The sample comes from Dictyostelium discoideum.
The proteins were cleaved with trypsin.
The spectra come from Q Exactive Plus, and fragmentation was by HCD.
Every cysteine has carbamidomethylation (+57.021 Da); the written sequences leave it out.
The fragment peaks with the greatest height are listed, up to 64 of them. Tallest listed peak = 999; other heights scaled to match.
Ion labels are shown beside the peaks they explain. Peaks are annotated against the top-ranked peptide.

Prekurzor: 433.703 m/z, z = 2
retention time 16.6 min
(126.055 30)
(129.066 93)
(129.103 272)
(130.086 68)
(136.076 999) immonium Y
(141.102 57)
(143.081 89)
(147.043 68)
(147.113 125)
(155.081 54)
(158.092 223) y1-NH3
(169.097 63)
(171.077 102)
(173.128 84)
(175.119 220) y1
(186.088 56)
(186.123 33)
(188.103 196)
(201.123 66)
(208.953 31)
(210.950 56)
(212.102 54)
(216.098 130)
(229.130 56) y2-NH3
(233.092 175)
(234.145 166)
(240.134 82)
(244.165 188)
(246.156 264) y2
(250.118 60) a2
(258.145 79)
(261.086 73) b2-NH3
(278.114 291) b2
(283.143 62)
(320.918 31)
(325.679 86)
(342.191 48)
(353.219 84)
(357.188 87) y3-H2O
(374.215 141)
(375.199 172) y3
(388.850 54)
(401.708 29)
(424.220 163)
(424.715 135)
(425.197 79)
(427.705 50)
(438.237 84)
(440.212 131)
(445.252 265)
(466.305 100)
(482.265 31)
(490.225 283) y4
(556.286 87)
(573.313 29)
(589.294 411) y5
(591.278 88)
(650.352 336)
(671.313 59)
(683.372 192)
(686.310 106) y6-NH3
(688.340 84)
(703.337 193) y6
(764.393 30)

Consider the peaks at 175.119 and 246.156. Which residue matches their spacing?
Gap of 71.037 observed, consistent with residue mass 71.037 for alanine (A).

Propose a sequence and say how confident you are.
YNVDEAR
Confidence in the match: very strong
Alternatives: n/a

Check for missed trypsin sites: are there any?
None.

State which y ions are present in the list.
y1, y2, y3, y4, y5 and y6.